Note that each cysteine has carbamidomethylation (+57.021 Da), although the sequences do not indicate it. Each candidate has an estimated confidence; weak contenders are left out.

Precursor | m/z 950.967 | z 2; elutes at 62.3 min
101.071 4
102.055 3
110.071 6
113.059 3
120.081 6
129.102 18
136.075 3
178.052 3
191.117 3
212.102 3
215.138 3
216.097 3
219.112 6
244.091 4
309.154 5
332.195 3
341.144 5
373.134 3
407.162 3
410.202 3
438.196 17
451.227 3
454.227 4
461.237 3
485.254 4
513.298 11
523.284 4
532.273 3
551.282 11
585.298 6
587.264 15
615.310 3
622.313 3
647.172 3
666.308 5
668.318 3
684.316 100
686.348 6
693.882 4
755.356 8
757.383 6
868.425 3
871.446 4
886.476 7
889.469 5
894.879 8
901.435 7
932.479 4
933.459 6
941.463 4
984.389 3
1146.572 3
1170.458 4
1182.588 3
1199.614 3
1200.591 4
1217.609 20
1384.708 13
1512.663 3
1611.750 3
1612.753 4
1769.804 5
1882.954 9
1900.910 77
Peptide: AFLEATKQQEAPPGGEID
Confidence: high
Modifications: none
Chemical formula: C83H129N21O30
Matched intensity: 62%
Bonds covered: 8 of 17
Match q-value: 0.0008
Neutral mass: 1899.919 Da
Matched peaks:
101.071 4 Q immonium
102.055 3 E immonium
110.071 6 ?
113.059 3 ?
120.081 6 F immonium
129.102 18 ?
136.075 3 ?
178.052 3 ?
191.117 3 a2
212.102 3 int. PGG
215.138 3 ?
216.097 3 ?
219.112 6 b2
244.091 4 int. GGE
309.154 5 int. PPGG
332.195 3 b3
341.144 5 int. PGGE
373.134 3 ?
407.162 3 ?
410.202 3 ?
438.196 17 int. PPGGE
451.227 3 ?
454.227 4 int. PGGEI
461.237 3 b4
485.254 4 ?
513.298 11 ?
523.284 4 ?
532.273 3 b5
551.282 11 int. PPGGEI
585.298 6 ?
587.264 15 y6
615.310 3 b6-18
622.313 3 ?
647.172 3 ?
666.308 5 y7-18
668.318 3 ?
684.316 100 y7
686.348 6 ?
693.882 4 ?
755.356 8 y8
757.383 6 ?
868.425 3 ?
871.446 4 ?
886.476 7 ?
889.469 5 b8
894.879 8 ?
901.435 7 ?
932.479 4 ?
933.459 6 ?
941.463 4 ?
984.389 3 ?
1146.572 3 b10
1170.458 4 ?
1182.588 3 ?
1199.614 3 ?
1200.591 4 b11-17
1217.609 20 b11
1384.708 13 ?
1512.663 3 ?
1611.750 3 ?
1612.753 4 ?
1769.804 5 ?
1882.954 9 ?
1900.910 77 precursor

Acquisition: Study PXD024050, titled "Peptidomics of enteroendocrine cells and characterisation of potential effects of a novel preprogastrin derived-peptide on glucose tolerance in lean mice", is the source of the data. organism=Mus musculus. Undigested sample; no protease applied. Acquisition was done on Q Exactive.